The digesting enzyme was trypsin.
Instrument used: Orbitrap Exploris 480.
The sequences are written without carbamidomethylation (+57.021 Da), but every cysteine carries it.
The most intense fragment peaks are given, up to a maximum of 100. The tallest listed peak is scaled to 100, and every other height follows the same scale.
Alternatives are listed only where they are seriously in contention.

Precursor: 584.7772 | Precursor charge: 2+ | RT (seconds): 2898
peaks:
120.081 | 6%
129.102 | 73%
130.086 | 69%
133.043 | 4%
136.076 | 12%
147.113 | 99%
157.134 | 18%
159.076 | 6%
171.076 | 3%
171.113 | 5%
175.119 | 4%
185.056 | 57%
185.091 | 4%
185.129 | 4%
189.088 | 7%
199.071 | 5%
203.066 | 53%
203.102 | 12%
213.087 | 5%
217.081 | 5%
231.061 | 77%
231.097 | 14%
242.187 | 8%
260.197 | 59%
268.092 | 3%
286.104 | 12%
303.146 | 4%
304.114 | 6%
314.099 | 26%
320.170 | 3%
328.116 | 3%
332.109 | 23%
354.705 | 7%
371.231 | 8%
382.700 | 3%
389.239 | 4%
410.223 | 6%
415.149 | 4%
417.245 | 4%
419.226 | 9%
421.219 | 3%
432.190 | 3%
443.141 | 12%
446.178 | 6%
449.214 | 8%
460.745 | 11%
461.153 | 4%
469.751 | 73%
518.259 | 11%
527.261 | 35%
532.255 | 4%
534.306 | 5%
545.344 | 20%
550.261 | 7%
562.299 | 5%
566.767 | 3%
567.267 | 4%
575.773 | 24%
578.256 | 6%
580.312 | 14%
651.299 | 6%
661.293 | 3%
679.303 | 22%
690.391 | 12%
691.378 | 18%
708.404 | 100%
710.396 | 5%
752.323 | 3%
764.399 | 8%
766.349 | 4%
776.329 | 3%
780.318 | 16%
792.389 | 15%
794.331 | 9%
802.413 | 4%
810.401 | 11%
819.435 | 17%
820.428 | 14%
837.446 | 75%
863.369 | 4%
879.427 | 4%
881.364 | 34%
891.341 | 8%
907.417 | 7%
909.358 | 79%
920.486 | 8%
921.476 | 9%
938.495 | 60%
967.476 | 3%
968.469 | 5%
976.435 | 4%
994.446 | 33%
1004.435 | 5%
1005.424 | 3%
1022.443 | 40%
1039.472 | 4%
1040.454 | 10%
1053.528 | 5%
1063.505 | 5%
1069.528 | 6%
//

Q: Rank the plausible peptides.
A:
- DDTEYRELK (99%)

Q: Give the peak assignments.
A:
129.102  y1-H2O
130.086  y1-NH3
136.076  imm Y
147.113  y1
189.088  DT-CO internal
199.071  DT-H2O internal
203.066  a2
203.102  TE-CO internal
213.087  TE-H2O internal
217.081  DT internal
231.061  b2
231.097  TE internal
242.187  y2-H2O
260.197  y2
304.114  a3
314.099  b3-H2O
320.170  YR internal
332.109  b3
354.705  y5++
371.231  y3-H2O
389.239  y3
410.223  y6-H2O++
419.226  y6++
443.141  b4-H2O
446.178  b7-H2O++
449.214  EYR internal
460.745  y7-H2O++
461.153  b4
469.751  y7++
518.259  y8-H2O++
527.261  y8++
545.344  y4
550.261  TEYR internal
562.299  YREL internal
575.773  parent-H2O++
578.256  EYRE internal
690.391  y5-H2O
691.378  y5-NH3
708.404  y5
752.323  a6
780.318  b6
819.435  y6-H2O
837.446  y6
881.364  a7
891.341  b7-H2O
909.358  b7
920.486  y7-H2O
921.476  y7-NH3
938.495  y7
994.446  a8
1004.435  b8-H2O
1005.424  b8-NH3
1022.443  b8
1053.528  y8

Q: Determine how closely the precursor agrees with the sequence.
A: Theoretical m/z = 584.7777, thus error = -0.8 ppm.

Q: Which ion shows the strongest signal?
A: The peak at m/z 708.404 belongs to y5, i.e. the last 5 residues (YRELK), charge 1+.